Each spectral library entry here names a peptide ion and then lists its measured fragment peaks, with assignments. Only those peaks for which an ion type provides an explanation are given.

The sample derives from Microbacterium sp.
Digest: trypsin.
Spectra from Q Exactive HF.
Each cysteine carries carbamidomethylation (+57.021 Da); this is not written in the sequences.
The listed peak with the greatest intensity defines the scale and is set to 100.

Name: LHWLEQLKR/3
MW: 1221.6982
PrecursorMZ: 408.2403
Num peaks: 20
86.0970 86 imm(L/I)
101.0713 15 imm(Q)
102.0554 20 imm(E)
110.0717 100 imm(H)
112.0877 3 imm(R-NH3)
159.0918 42 imm(W)
175.1192 34 y1
200.1413 3 y3-NH3++
223.1549 23 a2
251.1502 55 b2
272.1756 23 internal WL-CO
296.1507 10 internal HW-CO
300.1715 5 internal WL
303.2134 15 y2
324.1475 4 internal HW
416.2972 11 y3
437.2289 17 b3
544.3588 15 y4
673.4009 28 y5
786.4833 18 y6
Confidence: very strong

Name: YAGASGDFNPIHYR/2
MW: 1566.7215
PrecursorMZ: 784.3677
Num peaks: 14
110.0719 5 imm(H)
129.0661 6 internal AG
136.0757 100 imm(Y)
175.1190 29 y1
207.1129 53 a2
235.1070 41 b2
292.1281 58 b3
338.1832 28 y2
475.2431 22 y3
685.3811 35 y5
799.4194 6 y6
946.4915 9 y7
1118.5455 10 y9
1205.5833 17 y10
Confidence: very strong

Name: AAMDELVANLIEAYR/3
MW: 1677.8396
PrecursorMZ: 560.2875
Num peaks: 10
136.0760 20 imm(Y)
143.0818 15 b2
158.0934 12 y1-NH3
175.1197 21 y1
409.2202 37 y3
538.2628 100 y4
631.2780 12 b6
651.3471 77 y5
764.4374 12 y6
949.5089 14 y8
Confidence: very strong

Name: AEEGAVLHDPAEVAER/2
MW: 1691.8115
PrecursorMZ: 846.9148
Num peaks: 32
173.0923 6 a2
175.1193 20 y1
201.0871 18 b2
223.1551 2 internal LH-CO
228.1347 6 internal GAV
251.1502 6 internal LH
253.0931 8 internal HD
258.1087 8 internal EGA
330.1286 5 b3
357.1770 3 internal EGAV
366.1786 3 internal LHD
369.1432 5 b4-H2O
375.1986 6 y3
387.1508 5 b4
430.1953 6 a5
458.1860 19 b5
474.2639 9 y4
512.2381 5 y9++
529.2631 11 a6
539.2438 2 b6-H2O
557.2568 13 b6
670.3425 7 b7
771.4001 100 y7
779.4025 2 a8
807.4041 11 b8
886.4263 35 y8
922.4230 20 b9
1023.4868 53 y9
1136.5724 46 y10
1219.5682 2 b12
1235.6418 14 y11
1363.7062 2 y13
Confidence: very strong